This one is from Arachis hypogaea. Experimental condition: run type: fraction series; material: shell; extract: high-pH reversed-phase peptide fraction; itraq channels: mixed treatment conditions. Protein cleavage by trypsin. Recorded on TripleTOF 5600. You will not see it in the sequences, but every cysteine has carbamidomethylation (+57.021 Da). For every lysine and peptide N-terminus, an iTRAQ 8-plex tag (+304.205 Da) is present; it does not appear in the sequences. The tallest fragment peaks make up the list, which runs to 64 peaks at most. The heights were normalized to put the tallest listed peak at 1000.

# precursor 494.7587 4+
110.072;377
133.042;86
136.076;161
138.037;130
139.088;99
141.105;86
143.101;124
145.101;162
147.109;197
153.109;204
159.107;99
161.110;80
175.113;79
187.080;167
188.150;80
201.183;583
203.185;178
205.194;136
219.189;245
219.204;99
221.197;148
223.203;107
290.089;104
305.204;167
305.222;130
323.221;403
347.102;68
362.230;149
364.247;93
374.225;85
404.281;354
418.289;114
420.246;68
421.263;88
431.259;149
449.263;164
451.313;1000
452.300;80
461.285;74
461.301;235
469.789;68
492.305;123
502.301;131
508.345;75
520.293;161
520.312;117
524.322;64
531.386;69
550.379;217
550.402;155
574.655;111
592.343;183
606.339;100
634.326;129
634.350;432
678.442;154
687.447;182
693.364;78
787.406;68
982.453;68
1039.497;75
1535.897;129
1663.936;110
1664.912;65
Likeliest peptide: VGMTCEGCVGAVK [99%]
Chemical formula: C68[13C]14H142N22[15N]2O25S3; Monoisotopic mass: 1975.0150 Da; Matched intensity: 25%; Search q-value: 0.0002; From protein: Copper transport protein (Ahy_A09g042585, A0A444XRZ2); Location: 9-21; Taxon: Arachis hypogaea; Order not fixed by the main ion series: C5-E6, C8-V9, G10-A11
Annotated peaks: 451.313 [y1 +K]; 550.379 [y2 +V]; 678.442 [y4 +GA]; 404.281 [b1 +V]; 461.301 [b2 +G]; 592.343 [b3 +M]; 693.364 [b4 +T]; 982.453 [b6 +CE]; 1039.497 [b7 +G]; 347.102 [internal CEG]; 133.042 [imm(C(cam))]